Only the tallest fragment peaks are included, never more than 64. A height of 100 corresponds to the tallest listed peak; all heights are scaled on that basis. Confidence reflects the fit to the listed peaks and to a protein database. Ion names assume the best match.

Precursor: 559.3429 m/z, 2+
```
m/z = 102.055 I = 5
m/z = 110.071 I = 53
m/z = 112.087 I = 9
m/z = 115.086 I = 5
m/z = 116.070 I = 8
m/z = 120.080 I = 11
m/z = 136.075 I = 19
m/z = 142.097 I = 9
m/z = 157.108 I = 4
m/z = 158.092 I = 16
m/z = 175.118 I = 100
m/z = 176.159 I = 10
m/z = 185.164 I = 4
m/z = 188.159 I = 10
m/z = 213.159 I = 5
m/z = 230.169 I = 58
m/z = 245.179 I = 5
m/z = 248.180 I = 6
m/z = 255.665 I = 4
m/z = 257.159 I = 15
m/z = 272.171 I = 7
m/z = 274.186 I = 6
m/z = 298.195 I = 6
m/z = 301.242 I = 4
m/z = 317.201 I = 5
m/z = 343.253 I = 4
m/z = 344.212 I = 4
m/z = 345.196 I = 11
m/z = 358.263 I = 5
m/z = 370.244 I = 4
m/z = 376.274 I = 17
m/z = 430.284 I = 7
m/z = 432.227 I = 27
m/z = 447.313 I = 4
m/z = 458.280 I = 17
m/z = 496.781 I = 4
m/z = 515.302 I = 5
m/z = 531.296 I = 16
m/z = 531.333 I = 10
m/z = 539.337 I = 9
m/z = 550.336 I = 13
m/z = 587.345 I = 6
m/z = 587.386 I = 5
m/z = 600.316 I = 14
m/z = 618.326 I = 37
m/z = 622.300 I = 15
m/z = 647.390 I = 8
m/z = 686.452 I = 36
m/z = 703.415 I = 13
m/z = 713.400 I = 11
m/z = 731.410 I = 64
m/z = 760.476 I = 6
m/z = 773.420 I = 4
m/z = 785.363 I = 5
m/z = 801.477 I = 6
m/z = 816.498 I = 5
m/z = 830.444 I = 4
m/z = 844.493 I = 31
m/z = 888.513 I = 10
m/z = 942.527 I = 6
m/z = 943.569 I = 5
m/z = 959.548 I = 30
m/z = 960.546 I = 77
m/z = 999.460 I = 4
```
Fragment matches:
imm. R-NH3: 112.087
y1-H2O: 157.108
y1-NH3: 158.092
y1: 175.118
IV-CO internal: 185.164
IV internal: 213.159
tag ion: 230.169
y2-NH3: 257.159
y2: 274.186
b1: 317.201
y3-NH3: 370.244
b2: 432.227
b3: 531.296
precursor-H2O^2+: 550.336
y5: 587.386
b4-H2O: 600.316
b4: 618.326
y6: 686.452
a5: 703.415
b5-H2O: 713.400
b5: 731.410
y7: 801.477
a6: 816.498
b6: 844.493
b7: 943.569
Candidates:
1. (tmt)-SDVSLIVR - 0.90
2. (tmt)-SDVSLLVR - 0.10
Chemical formula: C46[13C]4H89N12[15N]O15
Calculated mass: 1116.6706 Da
Precursor mass error: +0.6 ppm
Explained intensity: 54%
Cleavages seen: 7 of 7
Measured neutral mass: 1116.671 Da

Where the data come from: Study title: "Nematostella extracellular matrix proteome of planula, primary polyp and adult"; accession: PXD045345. Species of origin: Nematostella vectensis. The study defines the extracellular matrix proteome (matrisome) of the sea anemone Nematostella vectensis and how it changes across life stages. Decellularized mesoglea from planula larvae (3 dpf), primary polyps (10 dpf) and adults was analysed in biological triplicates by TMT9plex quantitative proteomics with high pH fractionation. The sample: material: decellularized mesoglea (extracellular matrix). Digestion protease: trypsin. Spectra were acquired on Q Exactive.